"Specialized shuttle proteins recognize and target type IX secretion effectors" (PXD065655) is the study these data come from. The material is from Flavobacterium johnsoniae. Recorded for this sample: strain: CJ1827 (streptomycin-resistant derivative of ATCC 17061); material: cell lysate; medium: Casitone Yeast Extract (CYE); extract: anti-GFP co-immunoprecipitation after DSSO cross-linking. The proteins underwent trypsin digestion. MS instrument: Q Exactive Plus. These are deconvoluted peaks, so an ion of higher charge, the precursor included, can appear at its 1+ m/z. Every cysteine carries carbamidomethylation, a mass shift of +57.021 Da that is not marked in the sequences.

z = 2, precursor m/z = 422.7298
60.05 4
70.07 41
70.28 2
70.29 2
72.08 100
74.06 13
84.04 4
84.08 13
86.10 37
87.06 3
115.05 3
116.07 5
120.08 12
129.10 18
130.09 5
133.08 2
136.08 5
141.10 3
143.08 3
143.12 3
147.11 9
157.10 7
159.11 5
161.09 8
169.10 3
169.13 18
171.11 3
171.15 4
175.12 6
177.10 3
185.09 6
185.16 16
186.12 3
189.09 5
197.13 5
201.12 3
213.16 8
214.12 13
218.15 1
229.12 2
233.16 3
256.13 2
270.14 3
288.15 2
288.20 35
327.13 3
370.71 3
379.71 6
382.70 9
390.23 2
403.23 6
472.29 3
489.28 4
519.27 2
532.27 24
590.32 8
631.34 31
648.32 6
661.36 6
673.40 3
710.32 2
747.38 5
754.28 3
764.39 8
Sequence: GGVVEDIR [secure, 99%]
Modified residues: none | Molecular formula: C35H61N11O13 | Monoisotopic mass: 843.4450 Da | Precursor error: +0.0 ppm | Backbone bonds with an ion: 6 of 7 | Taxon: Flavobacterium johnsoniae | Neutral mass: 843.445 Da | Order taken from the database: none
Peak identities: 72.08 (V immonium); 86.10 (L/I immonium); 288.20 (y2); 631.34 (y5); 532.27 (y4); 129.10 (internal GV-CO); 214.12 (b3); 157.10 (internal GV); 403.23 (y3); 175.12 (y1); 84.04 (E-H2O immonium); 115.05 (b2); 201.12 (internal VE-CO); 186.12 (a3); 87.06 (a2); 229.12 (internal VE)